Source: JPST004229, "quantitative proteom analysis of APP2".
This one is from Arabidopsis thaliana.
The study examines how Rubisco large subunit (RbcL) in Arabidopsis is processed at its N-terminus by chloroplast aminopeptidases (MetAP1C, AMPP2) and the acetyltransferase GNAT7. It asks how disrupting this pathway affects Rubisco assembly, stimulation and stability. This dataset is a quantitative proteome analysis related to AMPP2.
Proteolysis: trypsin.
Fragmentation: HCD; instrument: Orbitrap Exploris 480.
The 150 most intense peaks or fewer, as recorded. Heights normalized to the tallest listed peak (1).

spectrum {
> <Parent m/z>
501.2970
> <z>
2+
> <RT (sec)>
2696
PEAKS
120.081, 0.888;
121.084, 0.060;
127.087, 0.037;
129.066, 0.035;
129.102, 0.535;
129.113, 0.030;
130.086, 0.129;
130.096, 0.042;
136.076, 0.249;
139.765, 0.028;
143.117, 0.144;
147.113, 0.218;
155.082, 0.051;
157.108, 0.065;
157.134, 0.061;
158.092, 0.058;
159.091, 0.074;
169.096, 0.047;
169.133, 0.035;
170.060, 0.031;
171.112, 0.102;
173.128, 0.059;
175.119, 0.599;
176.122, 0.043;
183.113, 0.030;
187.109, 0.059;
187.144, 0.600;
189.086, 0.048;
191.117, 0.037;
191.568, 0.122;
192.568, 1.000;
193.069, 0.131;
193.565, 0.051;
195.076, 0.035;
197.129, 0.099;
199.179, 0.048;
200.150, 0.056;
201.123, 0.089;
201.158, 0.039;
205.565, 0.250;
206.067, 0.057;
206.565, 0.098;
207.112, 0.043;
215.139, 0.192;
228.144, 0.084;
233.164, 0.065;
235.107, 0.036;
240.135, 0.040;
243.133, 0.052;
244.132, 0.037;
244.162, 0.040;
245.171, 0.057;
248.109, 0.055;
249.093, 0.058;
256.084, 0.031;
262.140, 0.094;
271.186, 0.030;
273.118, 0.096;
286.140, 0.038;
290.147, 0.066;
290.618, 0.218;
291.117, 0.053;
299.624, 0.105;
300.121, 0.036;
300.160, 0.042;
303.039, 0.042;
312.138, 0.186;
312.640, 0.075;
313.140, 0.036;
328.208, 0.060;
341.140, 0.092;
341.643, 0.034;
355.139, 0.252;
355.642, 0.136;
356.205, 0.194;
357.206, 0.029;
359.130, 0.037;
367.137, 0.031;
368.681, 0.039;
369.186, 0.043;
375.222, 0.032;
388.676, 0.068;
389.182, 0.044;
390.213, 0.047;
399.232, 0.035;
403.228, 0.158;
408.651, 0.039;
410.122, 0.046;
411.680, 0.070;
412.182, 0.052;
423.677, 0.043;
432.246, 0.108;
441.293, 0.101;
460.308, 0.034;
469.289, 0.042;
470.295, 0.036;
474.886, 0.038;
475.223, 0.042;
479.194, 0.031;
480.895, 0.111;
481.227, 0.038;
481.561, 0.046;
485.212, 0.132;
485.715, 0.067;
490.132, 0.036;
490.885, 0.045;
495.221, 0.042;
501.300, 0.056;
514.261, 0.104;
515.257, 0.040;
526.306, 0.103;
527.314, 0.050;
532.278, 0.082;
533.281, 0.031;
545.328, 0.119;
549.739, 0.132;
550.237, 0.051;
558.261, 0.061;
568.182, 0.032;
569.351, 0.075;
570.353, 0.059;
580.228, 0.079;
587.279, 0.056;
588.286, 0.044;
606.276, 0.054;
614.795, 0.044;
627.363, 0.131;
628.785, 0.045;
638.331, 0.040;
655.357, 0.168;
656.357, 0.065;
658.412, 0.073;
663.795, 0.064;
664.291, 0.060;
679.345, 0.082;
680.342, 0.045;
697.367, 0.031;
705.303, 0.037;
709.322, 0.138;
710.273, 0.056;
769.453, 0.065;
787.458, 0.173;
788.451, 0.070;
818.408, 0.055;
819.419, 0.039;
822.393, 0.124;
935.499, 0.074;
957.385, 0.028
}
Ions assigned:
147.11	y1
262.14	y2
375.22	y3
432.25	y4
545.33	y5
658.41	y6
787.46	y7
215.14	b2
627.36	b6
129.10	y1-H2O
130.09	y1-NH3
244.13	y2-H2O
769.45	y7-H2O
197.13	b2-H2O
187.14	a2
501.30	precursor++
Candidate: TLEILGIDK, probability 99%
Mods: none; Molecular formula: C45H80N10O15; Monoisotopic mass: 1000.5805 Da; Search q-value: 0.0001